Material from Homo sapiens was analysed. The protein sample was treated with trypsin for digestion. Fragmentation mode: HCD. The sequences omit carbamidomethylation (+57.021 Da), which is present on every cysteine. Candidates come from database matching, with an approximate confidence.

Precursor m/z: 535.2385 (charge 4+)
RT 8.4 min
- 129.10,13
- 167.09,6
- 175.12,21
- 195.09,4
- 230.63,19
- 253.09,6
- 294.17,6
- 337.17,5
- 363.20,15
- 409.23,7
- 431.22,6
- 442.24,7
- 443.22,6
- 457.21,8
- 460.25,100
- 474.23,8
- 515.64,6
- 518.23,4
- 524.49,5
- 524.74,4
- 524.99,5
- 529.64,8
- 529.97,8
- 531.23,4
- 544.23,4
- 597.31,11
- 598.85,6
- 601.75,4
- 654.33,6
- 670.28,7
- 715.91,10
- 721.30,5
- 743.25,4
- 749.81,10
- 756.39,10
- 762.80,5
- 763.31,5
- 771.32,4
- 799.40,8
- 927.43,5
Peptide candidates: {"(carb)-HRHPLDHDCSGEGHPTSR": "99%"}
Molecular formula: C85H128N34O30S
Theoretical neutral mass: 2136.9256 Da
Share of listed intensity explained: 70%
Cleavages seen: 11 of 17
Source protein: AN1-type zinc finger protein 2B (ZFAND2B, Q8WV99)
Order not shown by the fragments: H1-R2, P4-D6, S10-E12, T16-S17
Peak assignments: internal GH-CO = 167.09, y(1) = 175.12, internal GH = 195.09, y(4)²⁺ = 230.63, internal DH = 253.09, internal RH = 294.17, b(2) = 337.17, y(3) = 363.20, y(4)-H2O = 442.24, y(4)-NH3 = 443.22, b(3)-NH3 = 457.21, y(4) = 460.25, b(3) = 474.23, y(10)²⁺ = 544.23, y(5) = 597.31, y(11)²⁺ = 601.75, y(6) = 654.33, y(12)²⁺ = 670.28, b(13)-NH3²⁺ = 762.80, b(13)-NH3²⁺ iso1 = 763.31, b(13)²⁺ = 771.32, b(6) = 799.40, y(9) = 927.43